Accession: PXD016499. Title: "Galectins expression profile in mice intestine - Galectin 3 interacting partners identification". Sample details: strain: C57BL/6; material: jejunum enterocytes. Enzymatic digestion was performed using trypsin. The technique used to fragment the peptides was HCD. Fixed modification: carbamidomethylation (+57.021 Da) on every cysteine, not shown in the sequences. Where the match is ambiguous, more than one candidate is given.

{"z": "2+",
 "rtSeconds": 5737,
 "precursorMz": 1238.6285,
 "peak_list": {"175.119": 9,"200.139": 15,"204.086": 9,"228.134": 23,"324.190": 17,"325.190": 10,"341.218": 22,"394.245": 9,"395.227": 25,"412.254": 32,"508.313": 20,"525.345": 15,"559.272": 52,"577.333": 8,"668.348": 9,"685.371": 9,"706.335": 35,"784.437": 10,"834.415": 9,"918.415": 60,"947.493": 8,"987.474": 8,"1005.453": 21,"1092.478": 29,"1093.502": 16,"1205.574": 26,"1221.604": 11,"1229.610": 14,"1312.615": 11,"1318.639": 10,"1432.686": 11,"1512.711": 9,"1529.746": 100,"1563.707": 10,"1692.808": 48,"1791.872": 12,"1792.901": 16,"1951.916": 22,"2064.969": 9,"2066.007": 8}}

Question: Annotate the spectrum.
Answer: 200.14 (a2) | 228.13 (b2) | 324.19 (b3-NH3) | 341.22 (b3) | 394.25 (b4-H2O) | 395.23 (b4-NH3) | 412.25 (b4) | 508.31 (b5-NH3) | 525.35 (b5) | 559.27 (y5) | 668.35 (b6-NH3) | 685.37 (b6) | 706.34 (y6) | 784.44 (b7) | 918.42 (y8) | 947.49 (b8) | 1005.45 (y9) | 1092.48 (y10) | 1205.57 (y11) | 1229.61 (prec-H2O 2+) | 1318.64 (y12) | 1432.69 (y13) | 1512.71 (y14-NH3) | 1529.75 (y14) | 1692.81 (y15) | 1791.87 (y16) | 1951.92 (y17) | 2064.97 (y18)

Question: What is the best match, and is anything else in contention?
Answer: QVLALCVYPNLLSSPDFPEDAK
Reliability: 99%

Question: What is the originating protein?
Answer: Alanine aminotransferase 1 (Gpt, Q8QZR5), residues 84 to 105.

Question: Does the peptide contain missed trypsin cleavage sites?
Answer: None present.

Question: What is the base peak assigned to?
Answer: m/z 1529.746: y14, the last 14 residues (PNLLSSPDFPEDAK), charge 1+.

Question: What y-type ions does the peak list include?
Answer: y5, y6, y8, y9, y10, y11, y12, y13, y14, y15, y16, y17 and y18.